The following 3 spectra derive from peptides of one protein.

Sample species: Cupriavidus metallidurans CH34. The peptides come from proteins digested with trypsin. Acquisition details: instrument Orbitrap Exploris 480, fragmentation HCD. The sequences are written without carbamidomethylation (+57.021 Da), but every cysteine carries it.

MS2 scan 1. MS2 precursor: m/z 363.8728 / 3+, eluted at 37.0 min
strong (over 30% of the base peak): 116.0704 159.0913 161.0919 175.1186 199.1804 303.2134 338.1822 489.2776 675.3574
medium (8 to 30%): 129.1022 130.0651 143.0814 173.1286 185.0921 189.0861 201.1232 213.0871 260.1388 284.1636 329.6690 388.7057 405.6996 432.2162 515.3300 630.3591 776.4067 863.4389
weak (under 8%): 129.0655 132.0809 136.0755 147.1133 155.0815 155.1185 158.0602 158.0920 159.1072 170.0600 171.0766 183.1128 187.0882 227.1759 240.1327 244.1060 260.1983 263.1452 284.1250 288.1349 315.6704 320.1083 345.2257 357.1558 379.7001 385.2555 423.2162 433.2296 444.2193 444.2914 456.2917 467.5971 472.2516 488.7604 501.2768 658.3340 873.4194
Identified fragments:
- y(1) +R, 175.1186
- y(2) +K, 303.2134
- y(4) +GE, 489.2776
- y(5) +W, 675.3574
- y(5)++, 338.1822
- y(6) +T, 776.4067
- y(6)++, 388.7057
- y(7) +S, 863.4389
- y(8)++ +L, 488.7604
- b(2) +LL, 227.1759
- y(1)-NH3, 158.0920
- y(4)-NH3, 472.2516
- y(5)-NH3, 658.3340
- y(5)-NH3++, 329.6690
- y(6)-H2O++, 379.7001
- y(7)-H2O++, 423.2162
- a(2), 199.1804
- ST-CO internal, 161.0919
- ST-H2O internal, 171.0766
- LS-CO internal, 173.1286
- LS-H2O internal, 183.1128
- ST internal, 189.0861
- LS internal, 201.1232
- WG internal, 244.1060
- TW-CO internal, 260.1388
- TW internal, 288.1349
- immonium W, 159.0913
Best match: LLSTWGEKR (near certain)

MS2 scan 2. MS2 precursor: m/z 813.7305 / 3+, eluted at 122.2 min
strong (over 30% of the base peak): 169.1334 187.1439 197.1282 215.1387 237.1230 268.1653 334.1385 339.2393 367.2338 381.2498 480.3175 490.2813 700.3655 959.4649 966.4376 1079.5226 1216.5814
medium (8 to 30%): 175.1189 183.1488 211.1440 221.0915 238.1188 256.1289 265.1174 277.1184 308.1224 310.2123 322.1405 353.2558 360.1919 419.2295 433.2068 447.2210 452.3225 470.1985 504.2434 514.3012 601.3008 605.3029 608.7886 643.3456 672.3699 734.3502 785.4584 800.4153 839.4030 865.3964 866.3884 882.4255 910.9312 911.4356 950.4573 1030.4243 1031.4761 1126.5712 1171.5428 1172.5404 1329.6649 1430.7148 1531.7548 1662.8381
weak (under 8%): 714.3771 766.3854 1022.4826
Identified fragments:
- y(1) +R, 175.1189
- y(4) +LAM, 490.2813
- y(5) +D, 605.3029
- y(6) +E, 734.3502
- y(7) +M, 865.3964
- y(8) +T, 966.4376
- y(9) +L, 1079.5226
- y(10) +H, 1216.5814
- y(10)++, 608.7886
- y(11) +L, 1329.6649
- y(12) +T, 1430.7148
- y(13) +T, 1531.7548
- y(13)++, 766.3854
- y(15)++ +TM, 882.4255
- y(16)++ +G, 910.9312
- y(17)++ +P, 959.4649
- b(2) +LT, 215.1387
- y(17)-H2O++, 950.4573
- y(19)-H2O++, 1022.4826
- b(2)-H2O, 197.1282
- b(3)-H2O, 360.1919
- b(5)-H2O, 504.2434
- b(6)-H2O, 601.3008
- a(2), 187.1439
- YG internal, 221.0915
- TY-CO internal, 237.1230
- PGT-H2O internal, 238.1188
- PGT internal, 256.1289
- TY internal, 265.1174
- YGS internal, 308.1224
- TYG internal, 322.1405
- y(16)++ 13C, 911.4356
Best match: LTYGSPGTMTTLHLTMEDLAMR (near certain)

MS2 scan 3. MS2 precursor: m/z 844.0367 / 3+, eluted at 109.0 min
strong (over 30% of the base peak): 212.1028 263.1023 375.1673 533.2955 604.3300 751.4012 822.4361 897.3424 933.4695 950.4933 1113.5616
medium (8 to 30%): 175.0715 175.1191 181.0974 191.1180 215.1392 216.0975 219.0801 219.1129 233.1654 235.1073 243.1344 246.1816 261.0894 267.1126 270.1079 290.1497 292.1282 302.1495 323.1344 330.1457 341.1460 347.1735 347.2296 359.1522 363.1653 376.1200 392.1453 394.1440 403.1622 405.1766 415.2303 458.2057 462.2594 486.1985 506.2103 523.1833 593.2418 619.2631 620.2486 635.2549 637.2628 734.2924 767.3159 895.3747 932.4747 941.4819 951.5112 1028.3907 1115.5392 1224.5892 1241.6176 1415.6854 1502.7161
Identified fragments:
- y(2) +VK, 246.1816
- y(3) +T, 347.2296
- y(4) +D, 462.2594
- y(5) +A, 533.2955
- y(6) +A, 604.3300
- y(7) +F, 751.4012
- y(8) +A, 822.4361
- y(9) +Q, 950.4933
- y(10) +Y, 1113.5616
- y(11) +Q, 1241.6176
- y(13) +SS, 1415.6854
- y(14) +S, 1502.7161
- b(2) +FD, 263.1023
- b(3) +M, 394.1440
- b(4) +E, 523.1833
- b(5) +P, 620.2486
- b(6) +N, 734.2924
- b(7) +Y, 897.3424
- b(8) +M, 1028.3907
- y(9)-H2O, 932.4747
- y(9)-NH3, 933.4695
- y(11)-NH3, 1224.5892
- a(2), 235.1073
- SS internal, 175.0715
- AF-CO internal, 191.1180
- PN internal, 212.1028
- SQ internal, 216.0975
- MS internal, 219.0801
- AF internal, 219.1129
- ME internal, 261.0894
- AFA internal, 290.1497
- QY internal, 292.1282
- EPN-H2O internal, 323.1344
- EPN internal, 341.1460
- QAF internal, 347.1735
- YQA internal, 363.1653
- PNY internal, 375.1673
- DME internal, 376.1200
- FAAD internal, 405.1766
- PNYM internal, 506.2103
- PNYMS internal, 593.2418
Best match: FDMEPNYMSSSQYQAFAADTVK (near certain)

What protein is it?
Extra-cytoplasmic Solute Receptor (bug, Q1LMA5).

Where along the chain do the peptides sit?
LTYGSPGTMTTLHLTMEDLAMR (158-179), LLSTWGEKR (224-232), FDMEPNYMSSSQYQAFAADTVK (291-312).

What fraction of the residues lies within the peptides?
Coverage: 53 of 327 residues, 16%.